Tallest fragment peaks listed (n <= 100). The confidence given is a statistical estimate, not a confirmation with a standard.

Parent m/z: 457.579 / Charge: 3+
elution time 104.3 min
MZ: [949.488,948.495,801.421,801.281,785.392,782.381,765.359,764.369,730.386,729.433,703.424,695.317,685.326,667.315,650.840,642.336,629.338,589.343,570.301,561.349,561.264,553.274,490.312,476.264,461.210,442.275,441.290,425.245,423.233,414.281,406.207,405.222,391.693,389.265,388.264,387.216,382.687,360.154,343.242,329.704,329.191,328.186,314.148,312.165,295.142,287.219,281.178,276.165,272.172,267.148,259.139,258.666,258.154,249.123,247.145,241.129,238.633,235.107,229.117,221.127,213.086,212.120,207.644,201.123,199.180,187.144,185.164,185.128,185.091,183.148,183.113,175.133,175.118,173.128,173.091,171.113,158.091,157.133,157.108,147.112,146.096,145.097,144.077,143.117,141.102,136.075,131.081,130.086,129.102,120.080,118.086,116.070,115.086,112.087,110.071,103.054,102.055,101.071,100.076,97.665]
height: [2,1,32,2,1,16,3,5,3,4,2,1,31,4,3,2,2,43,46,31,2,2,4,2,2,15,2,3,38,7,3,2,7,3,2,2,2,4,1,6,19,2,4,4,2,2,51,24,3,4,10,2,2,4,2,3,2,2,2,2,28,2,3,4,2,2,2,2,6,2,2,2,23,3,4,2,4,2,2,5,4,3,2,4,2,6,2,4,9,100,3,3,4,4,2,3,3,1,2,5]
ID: ATRLFPDFFTR
Certainty: confident, 99%
Chemical formula: C65H95N17O16
Calculated mass: 1369.7143 Da
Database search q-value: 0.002
Neutral mass: 1369.715 Da
Cleavage: one end was not made by the enzyme
Residues the ladder does not order: A1-T2
Matched peaks:
112.087	immonium R-17
120.080	immonium F
145.097	a(2)
157.108	y(1)-18
158.091	y(1)-17
173.091	b(2)
175.118	y(1)
185.091	internal PD-28
212.120	y(3)^2+
213.086	internal PD
221.127	internal FT-28
249.123	internal FT
258.154	y(2)-18
259.139	y(2)-17
267.148	internal FF-28
276.165	y(2)
295.142	internal FF
312.165	b(3)-17
329.191	b(3)
360.154	internal FPD
382.687	y(6)-18^2+
391.693	y(6)^2+
405.222	y(3)-18
406.207	y(3)-17
414.281	a(4)
423.233	y(3)
425.245	b(4)-17
442.275	b(4)
553.274	y(4)-17
561.349	a(5)
570.301	y(4)
589.343	b(5)
667.315	y(5)-18
685.326	y(5)
764.369	y(6)-18
765.359	y(6)-17
782.381	y(6)
801.421	b(7)
948.495	b(8)

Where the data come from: Recorded for this sample: organism: Homo sapiens; material: dental calculus (archaeological). Digestion protease: trypsin. Data were collected with HCD fragmentation on Q Exactive Plus.